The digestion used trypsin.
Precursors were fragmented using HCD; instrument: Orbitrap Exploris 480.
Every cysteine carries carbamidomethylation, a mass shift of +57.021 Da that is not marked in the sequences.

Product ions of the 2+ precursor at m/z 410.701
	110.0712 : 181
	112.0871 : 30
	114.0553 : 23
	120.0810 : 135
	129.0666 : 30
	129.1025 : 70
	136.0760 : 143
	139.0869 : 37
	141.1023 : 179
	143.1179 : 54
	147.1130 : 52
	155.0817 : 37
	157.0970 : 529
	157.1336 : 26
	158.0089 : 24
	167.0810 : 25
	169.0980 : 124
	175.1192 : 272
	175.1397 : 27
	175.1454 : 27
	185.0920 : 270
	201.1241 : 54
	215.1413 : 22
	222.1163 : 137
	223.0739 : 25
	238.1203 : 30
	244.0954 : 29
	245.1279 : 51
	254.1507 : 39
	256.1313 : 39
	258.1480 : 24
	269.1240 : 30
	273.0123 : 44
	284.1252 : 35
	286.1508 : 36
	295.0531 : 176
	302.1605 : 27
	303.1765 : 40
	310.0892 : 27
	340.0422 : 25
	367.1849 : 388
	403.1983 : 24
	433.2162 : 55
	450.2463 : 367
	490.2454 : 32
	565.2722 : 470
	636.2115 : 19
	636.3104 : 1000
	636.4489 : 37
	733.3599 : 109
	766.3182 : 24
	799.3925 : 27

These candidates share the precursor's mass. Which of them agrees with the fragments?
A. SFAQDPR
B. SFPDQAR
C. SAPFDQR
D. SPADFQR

D
Matched b and y ions: 3 for A, 4 for B, 7 for C and 9 for D.

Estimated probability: 99%
Labelled peaks: {"y1": 175.1192, "y2": 303.1765, "y3": 450.2463, "y4": 565.2722, "y5": 636.3104, "y6": 733.3599, "y6++": 367.1849, "b2": 185.0920, "b3": 256.1313, "y2-NH3": 286.1508, "y3-NH3": 433.2162, "b2-H2O": 167.0810, "b3-H2O": 238.1203, "a2": 157.0970, "internal-PA-CO": 141.1023, "internal-PA": 169.0980, "internal-PAD": 284.1252, "R-NH3 immonium": 112.0871, "F immonium": 120.0810}